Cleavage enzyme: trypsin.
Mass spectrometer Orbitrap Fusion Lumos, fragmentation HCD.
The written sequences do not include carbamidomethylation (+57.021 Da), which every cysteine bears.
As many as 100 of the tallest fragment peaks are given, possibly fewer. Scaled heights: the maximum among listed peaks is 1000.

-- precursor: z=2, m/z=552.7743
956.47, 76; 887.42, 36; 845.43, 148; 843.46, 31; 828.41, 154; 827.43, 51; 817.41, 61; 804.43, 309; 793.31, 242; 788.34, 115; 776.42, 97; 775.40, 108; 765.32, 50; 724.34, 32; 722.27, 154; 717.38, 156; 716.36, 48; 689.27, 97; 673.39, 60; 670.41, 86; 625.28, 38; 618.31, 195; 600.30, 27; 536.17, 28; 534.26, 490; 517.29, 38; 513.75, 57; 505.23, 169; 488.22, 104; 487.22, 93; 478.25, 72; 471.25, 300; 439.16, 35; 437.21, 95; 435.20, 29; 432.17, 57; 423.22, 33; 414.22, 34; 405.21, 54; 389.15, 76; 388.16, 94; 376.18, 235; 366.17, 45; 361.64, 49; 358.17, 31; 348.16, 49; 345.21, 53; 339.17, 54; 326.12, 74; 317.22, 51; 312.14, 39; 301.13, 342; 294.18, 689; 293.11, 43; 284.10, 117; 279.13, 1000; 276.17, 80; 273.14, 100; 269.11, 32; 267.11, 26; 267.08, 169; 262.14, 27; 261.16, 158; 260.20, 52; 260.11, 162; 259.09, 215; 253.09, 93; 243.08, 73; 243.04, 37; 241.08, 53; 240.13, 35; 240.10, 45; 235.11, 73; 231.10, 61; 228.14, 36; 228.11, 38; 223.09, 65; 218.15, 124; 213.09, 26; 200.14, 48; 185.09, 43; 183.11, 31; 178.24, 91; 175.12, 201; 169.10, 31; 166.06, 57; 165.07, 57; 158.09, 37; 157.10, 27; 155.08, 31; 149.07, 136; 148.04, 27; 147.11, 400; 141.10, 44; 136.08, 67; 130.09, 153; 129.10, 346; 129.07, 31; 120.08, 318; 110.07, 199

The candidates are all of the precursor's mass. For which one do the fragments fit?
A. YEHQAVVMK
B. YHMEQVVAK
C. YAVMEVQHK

Best fit: B

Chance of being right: 90%
Peak identities:
imm(H) 110.07
y1-H2O 129.10
y1-NH3 130.09
imm(Y) 136.08
y1 147.11
y2-H2O 200.14
y2 218.15
a2 273.14
b2 301.13
y3 317.22
int MEQ 389.15
b3 432.17
y8(2+) 471.25
int MEQV 488.22
y6 673.39
b5 689.27
b6 788.34
y7 804.43
b7 887.42